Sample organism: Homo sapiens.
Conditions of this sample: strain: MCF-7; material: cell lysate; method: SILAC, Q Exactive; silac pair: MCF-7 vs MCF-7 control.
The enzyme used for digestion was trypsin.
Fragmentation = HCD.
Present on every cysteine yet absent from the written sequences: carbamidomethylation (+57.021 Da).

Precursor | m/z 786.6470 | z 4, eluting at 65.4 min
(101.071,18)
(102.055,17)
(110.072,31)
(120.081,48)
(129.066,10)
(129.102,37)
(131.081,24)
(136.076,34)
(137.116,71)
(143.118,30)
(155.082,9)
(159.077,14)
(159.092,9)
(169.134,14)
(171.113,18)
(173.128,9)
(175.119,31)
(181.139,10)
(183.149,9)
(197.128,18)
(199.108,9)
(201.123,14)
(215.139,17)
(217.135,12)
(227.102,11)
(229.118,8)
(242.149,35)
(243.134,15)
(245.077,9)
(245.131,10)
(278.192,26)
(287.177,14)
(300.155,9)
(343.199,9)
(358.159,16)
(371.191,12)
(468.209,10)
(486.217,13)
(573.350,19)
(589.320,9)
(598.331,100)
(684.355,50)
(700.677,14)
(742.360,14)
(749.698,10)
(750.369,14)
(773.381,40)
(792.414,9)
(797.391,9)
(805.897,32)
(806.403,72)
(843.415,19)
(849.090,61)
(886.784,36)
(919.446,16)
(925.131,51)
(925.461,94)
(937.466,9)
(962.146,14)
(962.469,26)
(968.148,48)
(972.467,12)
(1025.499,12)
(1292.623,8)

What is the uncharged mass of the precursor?
Take the m/z, subtract 1.00728, multiply what remains by 4, and you get 3142.559 Da.

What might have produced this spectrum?
AGLEDLQVAFRAFDQDGDGHITVDELRR (confidence 99%)

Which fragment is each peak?
175.119 (y_1); 573.350 (y_4); 287.177 (y_4^2+); 598.331 (y_10^2+); 684.355 (y_12^2+); 805.897 (y_14^2+); 972.467 (y_17^2+); 700.677 (y_18^3+); 749.698 (y_19^3+); 773.381 (y_20^3+); 806.403 (y_21^3+); 849.090 (y_22^3+); 886.784 (y_23^3+); 925.131 (y_24^3+); 968.148 (y_25^3+); 129.066 (b_2); 242.149 (b_3); 371.191 (b_4); 486.217 (b_5); 589.320 (y_10-H2O^2+); 797.391 (y_14-NH3^2+); 468.209 (b_5-H2O); 101.071 (a_2); 343.199 (a_4); 143.118 (int. GL-CO); 171.113 (int. GL); 173.128 (int. TV-CO); 197.128 (int. IT-H2O); 201.123 (int. TV); 215.139 (int. IT); 229.118 (int. DL); 243.134 (int. LE); 245.077 (int. ED); 300.155 (int. GLE); 358.159 (int. LED); 102.055 (imm E); 110.072 (imm H); 120.081 (imm F); 925.461 (y_24^3+ iso1)

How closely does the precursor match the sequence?
That is an error of +5.0 ppm, since the calculated m/z is 786.6431.

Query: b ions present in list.
b2, b3, b4 and b5.